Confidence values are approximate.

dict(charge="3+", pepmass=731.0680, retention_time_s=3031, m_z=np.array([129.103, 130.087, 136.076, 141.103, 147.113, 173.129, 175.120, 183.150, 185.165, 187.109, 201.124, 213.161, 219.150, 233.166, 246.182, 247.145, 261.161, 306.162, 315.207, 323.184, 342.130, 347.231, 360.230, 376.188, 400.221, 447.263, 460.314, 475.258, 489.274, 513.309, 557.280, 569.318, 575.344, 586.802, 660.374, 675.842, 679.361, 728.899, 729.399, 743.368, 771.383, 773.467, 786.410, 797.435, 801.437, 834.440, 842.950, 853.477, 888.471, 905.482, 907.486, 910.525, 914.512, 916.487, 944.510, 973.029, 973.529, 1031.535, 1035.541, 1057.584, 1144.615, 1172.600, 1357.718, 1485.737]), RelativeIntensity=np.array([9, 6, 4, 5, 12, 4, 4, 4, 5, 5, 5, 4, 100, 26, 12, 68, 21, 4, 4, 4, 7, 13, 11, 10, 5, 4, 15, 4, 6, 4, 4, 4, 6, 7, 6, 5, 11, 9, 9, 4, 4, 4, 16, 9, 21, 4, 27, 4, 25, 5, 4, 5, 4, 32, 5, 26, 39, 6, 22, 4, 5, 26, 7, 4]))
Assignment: FVIFLDVK(cam)HFSPEDLTVK (confidence 90%)
PTMs: carbamidomethylation on K8 | Precursor mass error: +4.4 ppm | Matched intensity: 85% | Bond coverage: 15 of 17 | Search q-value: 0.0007 | Organism: Homo sapiens | Residues whose order the peaks leave open: F1-V2, P12-E13
Ions assigned:
  129.103 y1-H2O
  130.087 y1-NH3
  147.113 y1
  173.129 internal-TV-CO
  185.165 internal-VI-CO
  201.124 internal-TV
  213.161 internal-VI
  219.150 a2
  233.166 internal-IF-CO
  246.182 y2
  247.145 b2
  261.161 internal-IF
  323.184 internal-K(cam)H
  342.130 internal-PED
  347.231 y3
  360.230 b3
  376.188 internal-FLD
  400.221 internal-DVK(cam)
  460.314 y4
  475.258 internal-FLDV
  489.274 internal-IFLD
  513.309 internal-LDVK(cam)
  569.318 internal-VK(cam)HF
  575.344 y5
  586.802 y10++
  679.361 y11++
  728.899 y12++
  729.399 y12++ isotope
  786.410 y13++
  801.437 y7
  834.440 y14-NH3++
  842.950 y14++
  888.471 y8
  907.486 y15-H2O++
  916.487 y15++
  973.029 y16++
  973.529 y16++ isotope
  1035.541 y9
  1172.600 y10
  1357.718 y11

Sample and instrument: The sample is from Homo sapiens. The study quantifies dehydroalanine and dehydrobutyrine modifications on human lens proteins as a function of donor age and age-related nuclear cataract. Lenses from donors of different age groups, with or without cataract, were dissected into regions and fractionated by solubility before label-free proteomics. The proteins were cleaved with trypsin. Spectra were acquired by HCD fragmentation; the instrument was Q Exactive.